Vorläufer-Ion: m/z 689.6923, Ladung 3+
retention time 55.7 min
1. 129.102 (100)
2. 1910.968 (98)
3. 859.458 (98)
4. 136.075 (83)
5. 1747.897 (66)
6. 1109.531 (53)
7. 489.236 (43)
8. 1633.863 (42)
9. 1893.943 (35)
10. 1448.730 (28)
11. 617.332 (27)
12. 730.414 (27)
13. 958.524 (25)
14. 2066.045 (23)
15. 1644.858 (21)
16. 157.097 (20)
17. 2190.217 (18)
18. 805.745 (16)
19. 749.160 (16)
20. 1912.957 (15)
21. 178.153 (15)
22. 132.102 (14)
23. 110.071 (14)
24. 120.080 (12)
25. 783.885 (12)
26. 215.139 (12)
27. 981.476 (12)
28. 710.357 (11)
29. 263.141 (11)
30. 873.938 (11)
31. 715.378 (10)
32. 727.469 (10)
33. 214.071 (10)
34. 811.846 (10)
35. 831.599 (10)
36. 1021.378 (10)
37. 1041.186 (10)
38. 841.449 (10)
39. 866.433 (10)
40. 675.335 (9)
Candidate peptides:
1) GVYNGKTFNQVEIKPEMI: 0.99
Molecular formula: C93H147N23O28S; Theoretical neutral mass: 2066.0507 Da; Precursor error: +2.1 ppm; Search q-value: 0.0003; From protein: Small ribosomal subunit protein uS19 (RPS15, Q56K10); Position in protein: 95-112; Taxon: Bos taurus; Observed mass: 2066.055 Da
Peaks accounted for:
1. 129.102 (100) (a2)
2. 1910.968 (98) (y16)
3. 859.458 (98) (y7)
4. 136.075 (83) (imm(Y))
5. 1747.897 (66) (y15)
6. 1109.531 (53) (b10)
7. 489.236 (43) (y4)
8. 1633.863 (42) (y14)
9. 1893.943 (35) (y16-NH3)
10. 1448.730 (28) (y12)
11. 617.332 (27) (y5)
12. 730.414 (27) (y6)
13. 958.524 (25) (y8)
14. 2066.045 (23) (?)
15. 1644.858 (21) (?)
16. 157.097 (20) (b2)
17. 2190.217 (18) (?)
18. 805.745 (16) (?)
19. 749.160 (16) (?)
20. 1912.957 (15) (?)
21. 178.153 (15) (?)
22. 132.102 (14) (y1)
23. 110.071 (14) (?)
24. 120.080 (12) (imm(F))
25. 783.885 (12) (?)
26. 215.139 (12) (?)
27. 981.476 (12) (b9)
28. 710.357 (11) (?)
29. 263.141 (11) (y2)
30. 873.938 (11) (?)
31. 715.378 (10) (?)
32. 727.469 (10) (?)
33. 214.071 (10) (?)
34. 811.846 (10) (?)
35. 831.599 (10) (?)
36. 1021.378 (10) (?)
37. 1041.186 (10) (?)
38. 841.449 (10) (y7-H2O)
39. 866.433 (10) (?)
40. 675.335 (9) (?)

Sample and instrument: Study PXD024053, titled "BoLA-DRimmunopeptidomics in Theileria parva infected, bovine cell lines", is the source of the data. The sample was obtained from Bos taurus. Immunopeptidomics of Theileria parva-infected bovine lymphocyte cell lines with defined BoLA genotypes, to identify parasite peptides presented by BoLA-I and BoLA-DR as candidate T-cell antigens. These runs hold BoLA-DR (ILA-21) eluted peptides from individual cell lines, split into pooled odd and even HPLC fractions. Measurement was carried out with no protease digestion.